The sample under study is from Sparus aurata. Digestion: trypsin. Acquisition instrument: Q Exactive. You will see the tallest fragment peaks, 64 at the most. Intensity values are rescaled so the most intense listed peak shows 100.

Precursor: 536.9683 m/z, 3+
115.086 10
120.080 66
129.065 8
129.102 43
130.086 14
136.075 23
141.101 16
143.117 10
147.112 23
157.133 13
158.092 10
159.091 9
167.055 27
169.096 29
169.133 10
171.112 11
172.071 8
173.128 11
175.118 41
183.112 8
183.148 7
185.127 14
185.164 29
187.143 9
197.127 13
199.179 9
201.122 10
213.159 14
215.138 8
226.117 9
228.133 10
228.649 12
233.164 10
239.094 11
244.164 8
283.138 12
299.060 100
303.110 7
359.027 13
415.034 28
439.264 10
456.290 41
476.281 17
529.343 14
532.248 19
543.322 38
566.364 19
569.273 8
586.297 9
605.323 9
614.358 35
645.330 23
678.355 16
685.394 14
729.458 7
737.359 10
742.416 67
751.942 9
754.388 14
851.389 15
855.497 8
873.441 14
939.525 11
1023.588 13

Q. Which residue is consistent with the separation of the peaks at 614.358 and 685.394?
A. Gap of 71.036 observed, consistent with residue mass 71.037 for alanine (A).

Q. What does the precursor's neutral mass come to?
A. Subtract 1.00728 from the m/z and multiply the result by 3: 1607.883 Da.

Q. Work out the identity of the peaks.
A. {"y1 +R": 175.118, "y4 +PAL": 456.290, "y4++": 228.649, "y5 +S": 543.322, "y6 +A": 614.358, "y7 +A": 685.394, "y8 +G": 742.416, "y9 +L": 855.497, "y11 +PA": 1023.588, "b2 +VI": 213.159, "b6": 586.297, "b8 +PA": 754.388, "y1-NH3": 158.092, "y4-NH3": 439.264, "b6-NH3": 569.273, "b8-NH3": 737.359, "a2": 185.164, "internal GNM": 303.110}

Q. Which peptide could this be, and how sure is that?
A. VIGNMAPALGAASPALR
Probability: 0.99

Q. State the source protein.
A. Apolipoprotein B-100-like (LOC115574656, A0A671W857), residues 463 to 479; it is shared, with other genes numbering 1.

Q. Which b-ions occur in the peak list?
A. b2, b6 and b8.

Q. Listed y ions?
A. y1, y4, y5, y6, y7, y8, y9 and y11.